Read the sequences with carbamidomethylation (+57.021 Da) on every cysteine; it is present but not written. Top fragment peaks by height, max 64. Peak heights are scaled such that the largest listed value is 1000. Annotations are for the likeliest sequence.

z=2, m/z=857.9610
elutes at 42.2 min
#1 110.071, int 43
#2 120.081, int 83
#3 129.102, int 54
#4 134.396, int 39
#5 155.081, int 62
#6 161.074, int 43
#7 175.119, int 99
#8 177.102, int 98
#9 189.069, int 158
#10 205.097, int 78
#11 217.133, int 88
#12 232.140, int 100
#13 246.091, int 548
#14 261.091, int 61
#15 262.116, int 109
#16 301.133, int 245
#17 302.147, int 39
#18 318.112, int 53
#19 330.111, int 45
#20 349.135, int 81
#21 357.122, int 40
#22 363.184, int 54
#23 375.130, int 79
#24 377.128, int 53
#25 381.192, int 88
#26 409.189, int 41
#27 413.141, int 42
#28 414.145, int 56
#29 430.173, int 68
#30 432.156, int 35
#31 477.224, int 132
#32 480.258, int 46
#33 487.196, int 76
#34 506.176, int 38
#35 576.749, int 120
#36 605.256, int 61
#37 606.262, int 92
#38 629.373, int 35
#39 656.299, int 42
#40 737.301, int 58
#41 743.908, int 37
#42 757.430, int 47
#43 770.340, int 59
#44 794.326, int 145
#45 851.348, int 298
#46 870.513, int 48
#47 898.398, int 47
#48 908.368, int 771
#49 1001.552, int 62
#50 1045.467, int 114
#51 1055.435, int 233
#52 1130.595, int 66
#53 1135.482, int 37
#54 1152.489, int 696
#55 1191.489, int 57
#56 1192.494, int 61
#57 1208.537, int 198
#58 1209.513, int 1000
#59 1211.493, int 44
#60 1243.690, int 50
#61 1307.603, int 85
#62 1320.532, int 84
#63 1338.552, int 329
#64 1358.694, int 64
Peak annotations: y(1) 175.12 | y(6) 629.37 | y(13)^2+ 743.91 | y(7) 757.43 | y(8) 870.51 | y(9) 1001.55 | y(10) 1130.60 | y(11) 1243.69 | y(12) 1358.69
Suggested sequence: VEKDLEMLQAAQALR, 0.90
Modifications: none | Calculated monoisotopic mass: 1713.9084 Da | Matched intensity: 6% | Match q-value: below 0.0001 | Protein match: Envoplakin (EVPL, E1B9N6) | Species: Bos taurus
Probably mixed in: GFGFVYFQNHDAADK (2+), giving b(2) 205.10 | b(3) 262.12 | b(4) 409.19 | y(6) 656.30 | y(7) 770.34 | y(8) 898.40 | y(9) 1045.47 | y(10) 1208.54 | y(11) 1307.60

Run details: In terms of species, the sample is from Bos taurus. The sample: strain: Holstein; material: rumen epithelium. Peptides were produced with trypsin as the protease. The instrument in this experiment was Q Exactive HF; ions were fragmented by HCD.